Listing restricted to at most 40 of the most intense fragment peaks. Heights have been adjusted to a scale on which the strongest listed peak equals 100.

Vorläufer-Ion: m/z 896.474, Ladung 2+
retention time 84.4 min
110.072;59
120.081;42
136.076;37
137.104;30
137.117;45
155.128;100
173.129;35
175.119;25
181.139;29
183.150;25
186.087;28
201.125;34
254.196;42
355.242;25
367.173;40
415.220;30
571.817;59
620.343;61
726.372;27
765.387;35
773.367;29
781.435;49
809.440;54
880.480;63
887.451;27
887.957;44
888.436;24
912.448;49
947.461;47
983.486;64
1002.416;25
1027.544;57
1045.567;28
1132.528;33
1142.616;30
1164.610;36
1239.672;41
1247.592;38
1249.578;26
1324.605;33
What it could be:
1. VSLDVNHFAPDELTVK(+8)	0.99
Modified residues: a heavy SILAC label on K16
Elemental formula: C74[13C]6H126N18[15N]2O26
Bonds covered: 9 of 15
From protein: Heat shock protein beta-1 (HSPB1, P04792)
Residues: 97-112
Protein's organism: Homo sapiens
Residues the ladder does not order: V1-D4, V5-N6, P10-E12
Marked peaks:
y_1 155.128
y_2 254.196
y_3 355.242
y_7 809.440
y_8 880.480
y_9 1027.544
y_10 1164.610
b_4 415.220
b_7 765.387
b_8 912.448
b_9 983.486
b_12 1324.605
y_1-H2O 137.117
precursor-H2O²⁺ 887.451
precursor-NH3²⁺ 887.957
imm. H 110.072
imm. F 120.081

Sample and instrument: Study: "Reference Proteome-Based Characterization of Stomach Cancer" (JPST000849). Species: Homo sapiens. Gastric cancer cell lysates mixed with a heavy SILAC-labelled reference proteome, digested, peptides fractionated, and fractions analysed by LC-MS/MS on a Q Exactive. Proteolytic enzyme: trypsin. Instrument = Q Exactive; fragmentation = HCD.